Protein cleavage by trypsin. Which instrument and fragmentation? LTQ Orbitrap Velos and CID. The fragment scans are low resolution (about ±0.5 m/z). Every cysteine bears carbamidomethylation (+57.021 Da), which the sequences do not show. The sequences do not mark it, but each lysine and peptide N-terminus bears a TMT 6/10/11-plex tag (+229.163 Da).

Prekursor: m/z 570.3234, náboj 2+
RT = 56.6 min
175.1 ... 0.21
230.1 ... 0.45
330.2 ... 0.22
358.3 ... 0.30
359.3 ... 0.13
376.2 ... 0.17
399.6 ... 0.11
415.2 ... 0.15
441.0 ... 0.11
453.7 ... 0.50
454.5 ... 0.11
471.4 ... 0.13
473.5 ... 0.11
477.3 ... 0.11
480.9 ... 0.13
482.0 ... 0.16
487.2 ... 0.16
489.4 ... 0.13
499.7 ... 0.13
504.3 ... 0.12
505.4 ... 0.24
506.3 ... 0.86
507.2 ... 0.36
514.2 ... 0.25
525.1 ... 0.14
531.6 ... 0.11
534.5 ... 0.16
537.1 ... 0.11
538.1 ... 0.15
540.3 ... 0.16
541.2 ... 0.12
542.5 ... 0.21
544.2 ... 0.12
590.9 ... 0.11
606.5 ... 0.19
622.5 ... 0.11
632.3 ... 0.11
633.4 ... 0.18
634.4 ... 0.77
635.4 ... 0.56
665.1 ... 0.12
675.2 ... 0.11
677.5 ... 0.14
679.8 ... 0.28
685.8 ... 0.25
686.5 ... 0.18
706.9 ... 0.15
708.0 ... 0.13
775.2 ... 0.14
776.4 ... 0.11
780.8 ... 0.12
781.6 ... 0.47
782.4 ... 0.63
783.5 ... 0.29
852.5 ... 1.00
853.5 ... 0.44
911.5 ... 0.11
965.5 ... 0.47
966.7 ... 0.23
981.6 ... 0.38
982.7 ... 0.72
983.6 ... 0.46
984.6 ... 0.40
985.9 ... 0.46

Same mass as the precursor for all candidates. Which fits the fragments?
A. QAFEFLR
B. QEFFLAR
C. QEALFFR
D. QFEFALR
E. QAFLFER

Candidate D.

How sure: 0.99
Assigned peaks: 175.1 (y1) | 330.2 (a1) | 358.3 (b1) | 359.3 (y3) | 477.3 (a2) | 505.4 (b2) | 506.3 (y4) | 507.2 (y4 isotope) | 634.4 (b3) | 635.4 (y5) | 782.4 (y6) | 783.5 (y6 isotope) | 852.5 (b5) | 853.5 (b5 isotope) | 965.5 (b6) | 966.7 (b6 isotope)